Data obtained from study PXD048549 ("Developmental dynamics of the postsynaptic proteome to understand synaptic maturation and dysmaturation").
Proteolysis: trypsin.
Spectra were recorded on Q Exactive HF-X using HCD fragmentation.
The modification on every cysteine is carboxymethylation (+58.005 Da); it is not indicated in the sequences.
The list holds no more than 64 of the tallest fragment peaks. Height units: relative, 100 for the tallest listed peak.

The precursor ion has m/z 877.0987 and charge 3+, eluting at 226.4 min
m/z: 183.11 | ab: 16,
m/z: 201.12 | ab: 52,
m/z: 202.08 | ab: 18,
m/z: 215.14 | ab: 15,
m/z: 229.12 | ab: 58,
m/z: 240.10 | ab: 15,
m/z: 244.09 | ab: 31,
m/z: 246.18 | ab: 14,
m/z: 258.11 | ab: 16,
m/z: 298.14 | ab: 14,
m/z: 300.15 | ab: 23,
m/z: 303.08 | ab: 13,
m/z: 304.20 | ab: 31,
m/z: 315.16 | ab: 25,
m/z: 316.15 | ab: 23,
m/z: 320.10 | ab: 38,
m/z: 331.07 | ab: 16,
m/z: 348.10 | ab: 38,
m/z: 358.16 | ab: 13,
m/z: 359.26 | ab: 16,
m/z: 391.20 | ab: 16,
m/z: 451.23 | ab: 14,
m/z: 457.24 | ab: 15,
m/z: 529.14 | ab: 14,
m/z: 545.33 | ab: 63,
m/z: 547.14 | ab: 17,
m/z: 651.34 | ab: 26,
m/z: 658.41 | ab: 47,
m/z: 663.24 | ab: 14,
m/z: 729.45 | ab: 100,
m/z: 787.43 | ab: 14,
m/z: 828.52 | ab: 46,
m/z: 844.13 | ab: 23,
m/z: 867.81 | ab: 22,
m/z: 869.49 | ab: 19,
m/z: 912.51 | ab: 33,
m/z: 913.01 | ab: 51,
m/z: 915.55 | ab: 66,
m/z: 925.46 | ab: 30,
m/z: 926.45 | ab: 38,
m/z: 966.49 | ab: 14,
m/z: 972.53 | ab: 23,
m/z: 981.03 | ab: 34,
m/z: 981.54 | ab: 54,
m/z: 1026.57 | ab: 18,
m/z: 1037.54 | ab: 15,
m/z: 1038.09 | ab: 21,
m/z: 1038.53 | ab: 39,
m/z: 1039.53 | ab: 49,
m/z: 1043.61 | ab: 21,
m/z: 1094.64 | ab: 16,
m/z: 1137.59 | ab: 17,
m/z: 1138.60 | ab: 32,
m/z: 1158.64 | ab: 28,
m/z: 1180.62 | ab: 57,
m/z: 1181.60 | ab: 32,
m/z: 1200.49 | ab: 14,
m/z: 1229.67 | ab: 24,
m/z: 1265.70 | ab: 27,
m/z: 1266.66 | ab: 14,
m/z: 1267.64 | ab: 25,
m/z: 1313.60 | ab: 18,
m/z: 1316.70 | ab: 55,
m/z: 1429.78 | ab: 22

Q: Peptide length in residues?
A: Peptide length = 23 residues.

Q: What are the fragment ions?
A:
246.18,y2 +VK
359.26,y3 +L
545.33,y5 +GE
658.41,y6 +L
729.45,y7 +A
828.52,y8 +V
915.55,y9 +S
1043.61,y10 +Q
1158.64,y11 +D
1229.67,y12 +A
1316.70,y13 +S
1429.78,y14 +I
348.10,b2 +WC
663.24,b5 +TDV
1200.49,b9
1313.60,b10 +I
1026.57,y10-NH3
320.10,a2
298.14,internal TDV-H2O
300.15,internal LGE
315.16,internal QSV
316.15,internal TDV
391.20,internal FDK

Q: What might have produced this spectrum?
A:
1. WCTDVFDKFISADQSVALGELVK - 99%

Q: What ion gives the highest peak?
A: The annotation at m/z 729.45 is y7, which stands for the last 7 residues (ALGELVK), charge 1+.

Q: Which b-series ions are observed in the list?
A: b2, b5, b9 and b10.

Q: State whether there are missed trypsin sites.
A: The number of missed sites is 1: after K8.